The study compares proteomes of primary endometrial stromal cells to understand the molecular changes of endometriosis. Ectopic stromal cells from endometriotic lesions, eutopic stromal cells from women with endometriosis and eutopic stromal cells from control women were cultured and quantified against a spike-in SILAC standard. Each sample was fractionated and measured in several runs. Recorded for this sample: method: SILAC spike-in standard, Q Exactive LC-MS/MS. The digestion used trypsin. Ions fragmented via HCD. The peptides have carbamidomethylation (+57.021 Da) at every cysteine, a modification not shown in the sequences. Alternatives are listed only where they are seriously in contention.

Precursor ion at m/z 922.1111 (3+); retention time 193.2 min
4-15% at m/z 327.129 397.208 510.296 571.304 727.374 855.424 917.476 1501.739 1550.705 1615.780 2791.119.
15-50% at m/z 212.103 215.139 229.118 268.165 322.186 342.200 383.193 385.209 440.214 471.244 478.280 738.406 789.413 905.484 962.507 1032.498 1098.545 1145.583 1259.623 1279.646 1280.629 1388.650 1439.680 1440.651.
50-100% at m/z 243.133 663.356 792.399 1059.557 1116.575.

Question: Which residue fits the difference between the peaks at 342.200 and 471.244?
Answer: The two peaks differ by 129.044; this matches glutamate (E), residue mass 129.043.

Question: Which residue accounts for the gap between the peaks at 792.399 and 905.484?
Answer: The gap comes to 113.085. The residue that fits is leucine or isoleucine (L/I), residue mass 113.084.

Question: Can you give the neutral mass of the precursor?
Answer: The expression (m/z − 1.00728) × 3 evaluates to 2763.311 Da.

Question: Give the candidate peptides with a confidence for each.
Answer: LQ[+0.9840]VEPAVDTSGVQCYGPGIEGQGVFR (secure)

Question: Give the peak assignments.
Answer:
322.186,y2
478.280,y4
663.356,y6
792.399,y7
905.484,y8
962.507,y9
1059.557,y10
1116.575,y11
1279.646,y12
1439.680,y13
243.133,b2
342.200,b3
471.244,b4
738.406,b7
1098.545,b11
1550.705,y14-NH3
215.139,a2
212.103,int. GPG
229.118,int. Q[+0.9840]V
268.165,int. PAV
383.193,int. PAVD
397.208,int. VEPA

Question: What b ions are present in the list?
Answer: b2, b3, b4, b7 and b11.

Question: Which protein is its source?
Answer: Filamin-A (FLNA, P21333), residues 1247 to 1272.

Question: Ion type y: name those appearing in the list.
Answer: y2, y4, y6, y7, y8, y9, y10, y11, y12 and y13.